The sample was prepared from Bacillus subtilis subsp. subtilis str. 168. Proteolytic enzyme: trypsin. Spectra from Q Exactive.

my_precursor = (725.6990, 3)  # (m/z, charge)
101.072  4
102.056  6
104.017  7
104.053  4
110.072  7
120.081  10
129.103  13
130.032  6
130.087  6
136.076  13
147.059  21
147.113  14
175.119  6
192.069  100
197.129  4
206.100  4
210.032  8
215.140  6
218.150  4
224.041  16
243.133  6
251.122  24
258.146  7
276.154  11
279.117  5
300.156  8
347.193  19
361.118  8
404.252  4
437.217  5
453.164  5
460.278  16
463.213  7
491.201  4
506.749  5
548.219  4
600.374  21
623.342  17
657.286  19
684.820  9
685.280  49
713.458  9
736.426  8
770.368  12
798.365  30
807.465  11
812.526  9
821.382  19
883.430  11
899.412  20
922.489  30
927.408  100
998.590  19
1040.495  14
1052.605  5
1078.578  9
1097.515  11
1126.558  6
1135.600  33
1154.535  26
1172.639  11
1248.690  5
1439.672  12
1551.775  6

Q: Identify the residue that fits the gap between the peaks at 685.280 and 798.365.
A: They sit 113.085 apart, and that matches leucine or isoleucine (L/I) (residue mass 113.084).

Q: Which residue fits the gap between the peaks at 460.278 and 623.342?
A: The two peaks differ by 163.064; this matches tyrosine (Y), residue mass 163.063.

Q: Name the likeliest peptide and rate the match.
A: [Gln->pyro-Glu]-QNQHGHLEIGGVDALYLAEK 99%

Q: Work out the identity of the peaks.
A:
imm Q	101.072
imm E	102.056
imm H	110.072
y1-18	129.103
y1-17	130.087
imm Y	136.076
y1	147.113
internal-LE-28	215.140
internal-LE	243.133
y2-18	258.146
y2	276.154
internal-EIG	300.156
y3	347.193
internal-GHLE	437.217
y4	460.278
b4	491.201
b5	548.219
y5	623.342
a6	657.286
b13^2+	684.820
b6	685.280
y6	736.426
a7	770.368
b7	798.365
y7	807.465
a8	899.412
y8	922.489
b8	927.408
b9	1040.495
y10	1078.578
b10	1097.515
y11	1135.600
b11	1154.535
y12	1248.690
b14	1439.672